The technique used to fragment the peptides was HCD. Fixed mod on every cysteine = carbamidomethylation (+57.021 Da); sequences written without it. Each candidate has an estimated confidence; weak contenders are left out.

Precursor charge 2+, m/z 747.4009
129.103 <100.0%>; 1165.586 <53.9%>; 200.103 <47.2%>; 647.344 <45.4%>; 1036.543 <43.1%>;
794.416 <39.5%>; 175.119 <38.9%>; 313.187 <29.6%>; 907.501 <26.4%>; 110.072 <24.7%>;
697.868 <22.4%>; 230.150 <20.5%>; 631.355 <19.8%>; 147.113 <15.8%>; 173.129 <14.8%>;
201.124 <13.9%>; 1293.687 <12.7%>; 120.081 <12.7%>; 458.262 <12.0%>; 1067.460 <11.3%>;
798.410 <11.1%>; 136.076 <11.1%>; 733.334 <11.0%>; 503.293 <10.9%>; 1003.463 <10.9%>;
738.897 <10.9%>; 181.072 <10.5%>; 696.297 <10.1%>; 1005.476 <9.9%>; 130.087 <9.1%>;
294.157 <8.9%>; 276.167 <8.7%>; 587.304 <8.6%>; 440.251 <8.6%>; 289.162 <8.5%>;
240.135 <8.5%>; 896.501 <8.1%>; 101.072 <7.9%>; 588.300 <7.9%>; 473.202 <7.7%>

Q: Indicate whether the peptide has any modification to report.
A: The answer is no.

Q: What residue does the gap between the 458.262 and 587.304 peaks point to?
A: The distance between the peaks is 129.042, which fits the residue mass of glutamate (E), 129.043.

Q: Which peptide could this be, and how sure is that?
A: VTKEELYQNLTR (prob. 99%)

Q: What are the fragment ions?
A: {"y9": 1165.59, "y10 2+": 647.34, "y8": 1036.54, "y6": 794.42, "y1": 175.12, "y7": 907.50, "y11 2+": 697.87, "internal-TK": 230.15, "y5": 631.36, "a2": 173.13, "b2": 201.12, "y10": 1293.69, "b4": 458.26, "imm. Y": 136.08, "y4": 503.29, "y2": 276.17, "b5": 587.30, "b4-H2O": 440.25, "imm. Q": 101.07}

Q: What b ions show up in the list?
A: b2, b4 and b5.

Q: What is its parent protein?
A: Spectrin alpha chain, non-erythrocytic 1 (SPTAN1, Q13813), residues 2424 to 2435.

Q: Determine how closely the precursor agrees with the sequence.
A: The deviation from the calculated m/z of 747.4016 is -0.9 ppm.

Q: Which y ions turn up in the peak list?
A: y1, y2, y4, y5, y6, y7, y8, y9, y10 and y11.